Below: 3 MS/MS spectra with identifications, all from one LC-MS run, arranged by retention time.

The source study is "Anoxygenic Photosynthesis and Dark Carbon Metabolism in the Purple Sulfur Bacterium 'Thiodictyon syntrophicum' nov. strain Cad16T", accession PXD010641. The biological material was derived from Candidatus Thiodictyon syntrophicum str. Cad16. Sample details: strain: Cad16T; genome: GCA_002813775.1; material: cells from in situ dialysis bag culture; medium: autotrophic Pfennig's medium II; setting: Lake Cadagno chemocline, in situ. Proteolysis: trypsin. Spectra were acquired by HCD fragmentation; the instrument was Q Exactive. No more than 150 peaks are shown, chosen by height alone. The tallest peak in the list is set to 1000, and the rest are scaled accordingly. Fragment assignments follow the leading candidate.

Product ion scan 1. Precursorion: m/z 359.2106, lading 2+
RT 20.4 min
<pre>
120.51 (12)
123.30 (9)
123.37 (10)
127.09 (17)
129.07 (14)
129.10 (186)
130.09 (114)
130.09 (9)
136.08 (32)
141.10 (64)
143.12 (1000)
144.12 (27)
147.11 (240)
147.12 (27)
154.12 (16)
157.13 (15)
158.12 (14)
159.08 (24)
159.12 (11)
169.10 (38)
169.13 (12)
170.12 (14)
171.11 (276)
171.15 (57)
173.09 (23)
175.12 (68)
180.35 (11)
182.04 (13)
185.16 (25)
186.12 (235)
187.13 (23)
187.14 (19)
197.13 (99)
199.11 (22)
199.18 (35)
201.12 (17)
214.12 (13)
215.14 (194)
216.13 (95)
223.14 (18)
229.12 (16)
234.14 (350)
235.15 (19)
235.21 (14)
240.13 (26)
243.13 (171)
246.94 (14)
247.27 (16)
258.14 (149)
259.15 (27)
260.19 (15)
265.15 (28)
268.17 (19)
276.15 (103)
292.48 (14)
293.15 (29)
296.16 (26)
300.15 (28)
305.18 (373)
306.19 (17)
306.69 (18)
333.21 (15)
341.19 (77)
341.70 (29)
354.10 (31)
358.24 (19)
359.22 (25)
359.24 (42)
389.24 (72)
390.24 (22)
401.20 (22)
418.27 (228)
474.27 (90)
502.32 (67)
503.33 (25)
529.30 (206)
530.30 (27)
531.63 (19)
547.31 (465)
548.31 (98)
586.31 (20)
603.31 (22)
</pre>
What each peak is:
* 147.11 = y_1
* 234.14 = y_2
* 305.18 = y_3
* 418.27 = y_4
* 547.31 = y_5
* 171.11 = b_2
* 300.15 = b_3
* 129.10 = y_1-H2O
* 130.09 = y_1-NH3
* 216.13 = y_2-H2O
* 201.12 = y_4-NH3++
* 529.30 = y_5-H2O
* 265.15 = y_5-H2O++
* 143.12 = a_2
* 159.08 = AS internal
* 215.14 = LE-CO internal
* 243.13 = LE internal
* 401.20 = EIAS internal
* 144.12 = a_2 13C
* 235.15 = y_2 13C
* 306.19 = y_3 13C
* 530.30 = y_5-H2O 13C
* 548.31 = y_5 13C
Interpretation: GLEIASK
Assignment confidence: 0.98

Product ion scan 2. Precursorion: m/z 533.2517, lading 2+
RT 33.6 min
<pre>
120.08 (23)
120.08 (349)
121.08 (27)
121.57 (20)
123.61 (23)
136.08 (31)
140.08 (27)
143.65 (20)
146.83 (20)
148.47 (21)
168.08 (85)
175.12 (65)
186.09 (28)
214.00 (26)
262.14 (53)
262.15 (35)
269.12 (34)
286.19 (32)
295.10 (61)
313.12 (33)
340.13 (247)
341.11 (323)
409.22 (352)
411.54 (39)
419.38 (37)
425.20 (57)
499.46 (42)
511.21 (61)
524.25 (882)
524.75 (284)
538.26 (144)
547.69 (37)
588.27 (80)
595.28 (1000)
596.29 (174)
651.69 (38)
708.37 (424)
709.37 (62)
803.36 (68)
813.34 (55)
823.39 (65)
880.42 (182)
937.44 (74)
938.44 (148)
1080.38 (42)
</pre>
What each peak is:
* 175.12 = y_1
* 262.15 = y_2
* 409.22 = y_3
* 538.26 = y_4
* 595.28 = y_5
* 708.37 = y_6
* 823.39 = y_7
* 880.42 = y_8
* 937.44 = y_9
* 186.09 = b_2
* 168.08 = b_2-H2O
* 340.13 = b_4-H2O
* 341.11 = b_4-NH3
* 511.21 = b_6-NH3
* 524.25 = prec-H2O++
* 120.08 = imm F
* 121.08 = imm F 13C
* 524.75 = prec-H2O++ 13C
* 596.29 = y_5 13C
* 709.37 = y_6 13C
Interpretation: QGGDLGEFSR
Assignment confidence: 0.99

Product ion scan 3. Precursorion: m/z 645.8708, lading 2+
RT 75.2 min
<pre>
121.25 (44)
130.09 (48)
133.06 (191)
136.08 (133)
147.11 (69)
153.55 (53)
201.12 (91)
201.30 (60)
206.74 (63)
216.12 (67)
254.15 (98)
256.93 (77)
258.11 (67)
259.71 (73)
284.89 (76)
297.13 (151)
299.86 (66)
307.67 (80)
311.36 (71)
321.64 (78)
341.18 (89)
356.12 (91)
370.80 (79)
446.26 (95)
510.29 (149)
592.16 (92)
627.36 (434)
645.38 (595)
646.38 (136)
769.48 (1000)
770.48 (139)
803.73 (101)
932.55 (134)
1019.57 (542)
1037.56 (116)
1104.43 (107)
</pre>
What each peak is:
* 147.11 = y_1
* 446.26 = y_4
* 769.48 = y_7
* 932.55 = y_8
* 1019.57 = y_9
* 510.29 = y_9++
* 130.09 = y_1-NH3
* 254.15 = b_3-H2O
* 341.18 = b_4-H2O
* 201.12 = IS internal
* 136.08 = imm Y
* 770.48 = y_7 13C
Interpretation: GTISYPLLGELK
Assignment confidence: 0.90